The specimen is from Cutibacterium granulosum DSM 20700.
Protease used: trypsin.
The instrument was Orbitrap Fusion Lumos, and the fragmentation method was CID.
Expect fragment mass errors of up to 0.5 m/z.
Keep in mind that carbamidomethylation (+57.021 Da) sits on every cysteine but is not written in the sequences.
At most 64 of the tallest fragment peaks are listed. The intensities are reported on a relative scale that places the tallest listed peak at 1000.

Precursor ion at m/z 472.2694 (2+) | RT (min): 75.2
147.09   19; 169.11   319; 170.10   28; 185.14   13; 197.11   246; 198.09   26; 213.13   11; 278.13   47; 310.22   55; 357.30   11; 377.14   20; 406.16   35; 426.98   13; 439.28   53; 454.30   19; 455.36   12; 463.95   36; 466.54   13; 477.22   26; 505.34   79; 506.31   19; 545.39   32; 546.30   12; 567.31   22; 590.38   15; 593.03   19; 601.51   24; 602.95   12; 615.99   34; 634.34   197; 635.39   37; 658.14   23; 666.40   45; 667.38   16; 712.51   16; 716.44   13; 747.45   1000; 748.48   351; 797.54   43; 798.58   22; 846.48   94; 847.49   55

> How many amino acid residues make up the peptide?
The peptide has 8 residues.

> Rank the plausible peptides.
PVLEQVMK [99%]

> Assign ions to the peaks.
747.45 (y6) | 748.48 (y6 isotope) | 169.11 (a2) | 197.11 (b2) | 634.34 (y5) | 846.48 (y7) | 505.34 (y4) | 847.49 (y7 isotope) | 310.22 (b3) | 439.28 (b4) | 278.13 (y2) | 666.40 (b6) | 797.54 (b7) | 635.39 (y5 isotope) | 798.58 (b7 isotope) | 567.31 (b5) | 377.14 (y3) | 506.31 (y4 isotope) | 147.09 (y1) | 667.38 (b6 isotope)

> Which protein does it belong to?
Chaperonin GroEL (groEL, U1F8I4), residues 233 to 240.